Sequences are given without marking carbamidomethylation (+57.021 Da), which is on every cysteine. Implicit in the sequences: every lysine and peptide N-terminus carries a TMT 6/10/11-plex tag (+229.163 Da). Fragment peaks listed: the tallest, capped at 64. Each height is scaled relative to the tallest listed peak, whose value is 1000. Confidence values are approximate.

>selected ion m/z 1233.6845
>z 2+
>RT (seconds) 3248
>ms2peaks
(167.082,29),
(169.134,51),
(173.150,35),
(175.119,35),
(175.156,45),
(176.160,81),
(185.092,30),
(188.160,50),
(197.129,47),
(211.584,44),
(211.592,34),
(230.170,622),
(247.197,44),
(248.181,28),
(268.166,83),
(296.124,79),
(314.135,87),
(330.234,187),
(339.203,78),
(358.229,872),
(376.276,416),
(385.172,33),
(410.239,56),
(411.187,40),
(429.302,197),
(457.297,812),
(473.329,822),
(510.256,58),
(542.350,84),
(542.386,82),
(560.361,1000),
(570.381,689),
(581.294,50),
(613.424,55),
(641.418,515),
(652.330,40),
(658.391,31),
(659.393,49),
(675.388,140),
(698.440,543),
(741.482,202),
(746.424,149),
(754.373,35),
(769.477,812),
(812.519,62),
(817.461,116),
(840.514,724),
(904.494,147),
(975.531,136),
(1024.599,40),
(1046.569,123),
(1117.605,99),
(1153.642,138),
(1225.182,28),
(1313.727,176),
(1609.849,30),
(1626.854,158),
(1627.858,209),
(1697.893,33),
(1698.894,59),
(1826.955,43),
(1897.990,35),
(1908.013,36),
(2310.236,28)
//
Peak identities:
mz,ion
376.28,y1
473.33,y2
560.36,y3
675.39,y4
746.42,y5
817.46,y6
904.49,y7
975.53,y8
1046.57,y9
1117.61,y10
1313.73,y12
1626.85,y15
1697.89,y16
358.23,b1
457.30,b2
570.38,b3
641.42,b4
698.44,b5
769.48,b6
840.51,b7
1024.60,b9
1153.64,b10
542.35,y3-H2O
330.23,a1
429.30,a2
542.39,a3
613.42,a4
741.48,a6
812.52,a7
1225.18,precursor-NH3²⁺
167.08,internal PS-H2O
169.13,internal PV-CO
185.09,internal PS
197.13,internal PV
268.17,internal PVA
296.12,internal PSE-H2O
314.14,internal PSE
339.20,internal PVAA
385.17,internal APSE
410.24,internal PVAAA
411.19,internal PSEP
510.26,internal PSEPV
581.29,internal PSEPVA
230.17,tag ion
1627.86,y15 M+1
1698.89,y16 M+1
Plausible peptides:
1. QVLAGAAPSEPVAAASAADSPK: 99%
Chemical formula: C102[13C]8H182N26[15N]2O35
Bonds covered: 19 of 21
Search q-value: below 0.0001
Measured neutral mass: 2465.354 Da

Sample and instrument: Organism: Synechococcus elongatus PCC 7942 = FACHB-805. Cleaved with trypsin. Acquisition instrument: Q Exactive HF.